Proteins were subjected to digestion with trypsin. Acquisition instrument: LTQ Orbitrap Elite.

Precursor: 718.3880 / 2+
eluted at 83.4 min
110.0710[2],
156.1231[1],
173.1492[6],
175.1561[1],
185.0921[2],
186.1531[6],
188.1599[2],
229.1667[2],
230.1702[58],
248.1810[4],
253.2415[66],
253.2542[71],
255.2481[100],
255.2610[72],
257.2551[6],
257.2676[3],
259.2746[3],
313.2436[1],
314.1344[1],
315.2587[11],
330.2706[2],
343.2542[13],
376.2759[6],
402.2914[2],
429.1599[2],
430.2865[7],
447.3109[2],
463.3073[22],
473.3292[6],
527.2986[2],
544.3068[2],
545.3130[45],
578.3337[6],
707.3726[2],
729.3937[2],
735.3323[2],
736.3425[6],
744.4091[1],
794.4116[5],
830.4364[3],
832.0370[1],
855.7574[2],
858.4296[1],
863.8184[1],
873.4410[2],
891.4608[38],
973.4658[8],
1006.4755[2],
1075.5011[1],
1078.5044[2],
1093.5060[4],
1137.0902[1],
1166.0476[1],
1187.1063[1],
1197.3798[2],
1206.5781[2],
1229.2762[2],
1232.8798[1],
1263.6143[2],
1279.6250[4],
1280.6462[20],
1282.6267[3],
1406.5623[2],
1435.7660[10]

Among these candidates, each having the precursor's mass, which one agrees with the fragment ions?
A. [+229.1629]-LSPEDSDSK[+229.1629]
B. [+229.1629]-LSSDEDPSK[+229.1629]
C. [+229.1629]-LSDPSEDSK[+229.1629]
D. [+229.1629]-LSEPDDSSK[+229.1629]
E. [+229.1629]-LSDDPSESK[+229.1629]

C: [+229.1629]-LSDPSEDSK[+229.1629]. b and y ions matched in the spectrum: 9 for A, 7 for B, 14 for C, 7 for D and 9 for E.

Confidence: fairly high, 90%
Fragment assignments:
cleaved tag 230.1702
int. PSE 314.1344
a1 315.2587
b1 343.2542
y1 376.2759
a2 402.2914
int. DPSE 429.1599
b2 430.2865
y2 463.3073
b3-H2O 527.2986
b3 545.3130
y3 578.3337
y4 707.3726
b5 729.3937
y5 794.4116
b6 858.4296
y6-H2O 873.4410
y6 891.4608
b7 973.4658
y7 1006.4755
y8-H2O 1075.5011
y8 1093.5060
precursor 1435.7660